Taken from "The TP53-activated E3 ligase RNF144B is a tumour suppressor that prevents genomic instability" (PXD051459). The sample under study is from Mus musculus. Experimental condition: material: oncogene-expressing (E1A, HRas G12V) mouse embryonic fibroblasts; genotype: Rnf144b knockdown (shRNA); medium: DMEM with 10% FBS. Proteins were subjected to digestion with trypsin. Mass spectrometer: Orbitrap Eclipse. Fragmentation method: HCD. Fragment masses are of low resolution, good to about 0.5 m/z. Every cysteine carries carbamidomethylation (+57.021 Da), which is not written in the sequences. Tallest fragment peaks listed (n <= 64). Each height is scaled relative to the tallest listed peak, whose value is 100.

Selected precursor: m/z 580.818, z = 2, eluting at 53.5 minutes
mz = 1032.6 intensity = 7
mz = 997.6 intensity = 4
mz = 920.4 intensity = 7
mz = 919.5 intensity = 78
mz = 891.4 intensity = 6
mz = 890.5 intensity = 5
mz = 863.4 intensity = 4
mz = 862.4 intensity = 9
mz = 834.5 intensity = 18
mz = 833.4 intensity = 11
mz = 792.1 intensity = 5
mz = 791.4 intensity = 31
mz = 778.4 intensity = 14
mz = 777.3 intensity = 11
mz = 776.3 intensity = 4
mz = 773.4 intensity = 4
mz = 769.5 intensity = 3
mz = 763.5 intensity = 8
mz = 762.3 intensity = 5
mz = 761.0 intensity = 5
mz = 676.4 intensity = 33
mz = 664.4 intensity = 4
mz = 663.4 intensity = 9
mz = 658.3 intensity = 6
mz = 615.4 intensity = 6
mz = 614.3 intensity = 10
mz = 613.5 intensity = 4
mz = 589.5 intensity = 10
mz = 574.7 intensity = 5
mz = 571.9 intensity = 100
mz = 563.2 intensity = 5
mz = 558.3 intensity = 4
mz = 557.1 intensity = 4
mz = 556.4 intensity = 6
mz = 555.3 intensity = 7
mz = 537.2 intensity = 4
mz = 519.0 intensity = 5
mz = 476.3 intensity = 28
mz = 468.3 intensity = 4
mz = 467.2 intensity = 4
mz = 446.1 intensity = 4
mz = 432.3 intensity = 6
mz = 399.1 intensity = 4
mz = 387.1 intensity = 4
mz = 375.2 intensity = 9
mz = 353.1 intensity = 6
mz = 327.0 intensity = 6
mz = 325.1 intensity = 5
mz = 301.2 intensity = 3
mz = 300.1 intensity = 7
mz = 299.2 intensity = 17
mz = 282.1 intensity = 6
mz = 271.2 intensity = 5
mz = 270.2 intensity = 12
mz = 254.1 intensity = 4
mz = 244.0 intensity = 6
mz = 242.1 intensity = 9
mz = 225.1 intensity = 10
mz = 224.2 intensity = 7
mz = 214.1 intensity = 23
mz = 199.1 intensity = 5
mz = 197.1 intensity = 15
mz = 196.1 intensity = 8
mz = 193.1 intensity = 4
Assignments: 375.2: y3+, 476.3: y4+, 589.5: y5+, 676.4: y6+, 791.4: y7+, 862.4: y8+, 919.5: y9+, 1032.6: y10+, 242.1: b2+, 299.2: b3+, 270.2: y2-H2O+, 658.3: y6-H2O+, 773.4: y7-H2O+, 224.2: b2-H2O+, 225.1: b2-NH3+, 282.1: b3-NH3+, 353.1: b4-NH3+, 467.2: b5-H2O+, 468.3: b5-NH3+, 555.3: b6-NH3+, 769.5: b8-NH3+, 214.1: a2+, 571.9: precursor-H2O++, 863.4: y8+ M+1, 920.4: y9+ M+1
Candidate peptides:
* QLGADSLTSLR (prob. 0.99)
Matched intensity: 63%
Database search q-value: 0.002
Neutral mass: 1159.621 Da
Stretches of unproven order: S9-R11